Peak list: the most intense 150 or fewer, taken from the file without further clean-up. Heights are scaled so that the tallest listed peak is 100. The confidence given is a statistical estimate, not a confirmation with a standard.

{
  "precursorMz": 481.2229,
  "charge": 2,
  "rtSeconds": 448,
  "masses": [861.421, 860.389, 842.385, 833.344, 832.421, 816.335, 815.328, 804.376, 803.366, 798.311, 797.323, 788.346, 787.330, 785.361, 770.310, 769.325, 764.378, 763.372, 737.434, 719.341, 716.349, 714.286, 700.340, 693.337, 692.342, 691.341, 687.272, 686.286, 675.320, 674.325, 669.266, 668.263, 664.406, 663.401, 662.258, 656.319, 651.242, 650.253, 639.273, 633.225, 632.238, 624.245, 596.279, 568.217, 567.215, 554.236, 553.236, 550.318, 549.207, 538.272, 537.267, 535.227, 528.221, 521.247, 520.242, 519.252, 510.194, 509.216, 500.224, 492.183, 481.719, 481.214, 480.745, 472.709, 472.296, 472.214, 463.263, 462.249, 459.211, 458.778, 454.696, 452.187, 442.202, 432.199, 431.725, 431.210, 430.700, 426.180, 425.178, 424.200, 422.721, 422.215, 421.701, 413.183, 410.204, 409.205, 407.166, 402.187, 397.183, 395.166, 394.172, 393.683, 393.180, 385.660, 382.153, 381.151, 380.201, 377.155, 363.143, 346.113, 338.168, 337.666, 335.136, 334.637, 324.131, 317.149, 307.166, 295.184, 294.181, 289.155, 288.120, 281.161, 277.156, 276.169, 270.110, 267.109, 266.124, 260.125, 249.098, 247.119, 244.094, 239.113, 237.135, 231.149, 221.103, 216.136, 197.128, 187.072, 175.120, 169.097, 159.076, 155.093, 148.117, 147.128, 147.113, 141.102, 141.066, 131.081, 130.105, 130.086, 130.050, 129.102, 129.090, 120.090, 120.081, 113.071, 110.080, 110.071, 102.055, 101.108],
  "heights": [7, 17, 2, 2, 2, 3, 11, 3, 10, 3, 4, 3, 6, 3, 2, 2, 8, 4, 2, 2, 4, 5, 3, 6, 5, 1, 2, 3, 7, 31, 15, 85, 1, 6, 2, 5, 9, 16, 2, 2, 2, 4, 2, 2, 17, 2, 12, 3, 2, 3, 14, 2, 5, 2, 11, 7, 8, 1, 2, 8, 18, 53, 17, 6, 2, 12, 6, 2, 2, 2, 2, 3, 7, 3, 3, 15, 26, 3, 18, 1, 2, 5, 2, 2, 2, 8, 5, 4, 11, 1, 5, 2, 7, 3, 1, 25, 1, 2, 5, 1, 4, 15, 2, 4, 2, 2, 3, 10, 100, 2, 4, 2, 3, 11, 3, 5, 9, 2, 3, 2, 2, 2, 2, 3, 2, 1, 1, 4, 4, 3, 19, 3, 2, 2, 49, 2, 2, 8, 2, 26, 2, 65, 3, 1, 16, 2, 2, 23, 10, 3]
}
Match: TGEHQDFK
Certainty: 99%
Not ruled out: none
Modified residues: none
Chemical formula: C41H60N12O15
Calculated monoisotopic mass: 960.4301 Da
Error: +1.2 ppm
Share of listed intensity explained: 71%
Bonds covered: 7 of 7
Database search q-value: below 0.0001
Organism: Akkermansia muciniphila
Neutral mass: 960.431 Da
Interpreted peaks:
101.108,Imm-K
102.055,Imm-E
110.071,Imm-H
120.081,Imm-F
129.102,y1-H2O+
130.086,y1-NH3+
130.105,y1-H2O+ isotope
131.081,a2+
141.066,b2-H2O+
147.113,y1+
148.117,y1+ isotope
159.076,b2+
187.072,int(GE)
239.113,int(EH-CO)
244.094,int(QD)
249.098,int(EH-H2O)
260.125,a3+
266.124,int(HQ)
267.109,int(EH)
270.110,b3-H2O+
276.169,y2-H2O+
277.156,y2-NH3+
288.120,b3+
294.181,y2+
295.184,y2+ isotope
324.131,int(GEH)
334.637,b6++
335.136,b6++ isotope
337.666,y5++
338.168,y5++ isotope
377.155,int(EHQ-H2O)
381.151,int(HQD)
382.153,int(HQD) isotope
393.180,y6-H2O++
393.683,y6-H2O++ isotope
395.166,int(EHQ)
397.183,a4+
402.187,y6++
407.166,b4-H2O+
409.205,y3+
425.178,b4+
426.180,b4+ isotope
430.700,y7++
452.187,int(GEHQ)
472.214,prec-H2O++
472.709,prec-NH3++
510.194,int(EHQD)
519.252,y4-H2O+
520.242,y4-NH3+
521.247,y4-NH3+ isotope
528.221,int(HQDF)
535.227,b5-H2O+
537.267,y4+
538.272,y4+ isotope
553.236,b5+
554.236,b5+ isotope
650.253,b6-H2O+
651.242,b6-NH3+
656.319,y5-H2O+
668.263,b6+
669.266,b6+ isotope
674.325,y5+
785.361,y6-H2O+
797.323,b7-H2O+
798.311,b7-NH3+
803.366,y6+
804.376,y6+ isotope
815.328,b7+
816.335,b7+ isotope
842.385,y7-H2O+
860.389,y7+

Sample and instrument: Source species: Akkermansia muciniphila ATCC BAA-835. Proteolysis: trypsin. The instrument was Orbitrap Exploris 480, and the fragmentation method was HCD.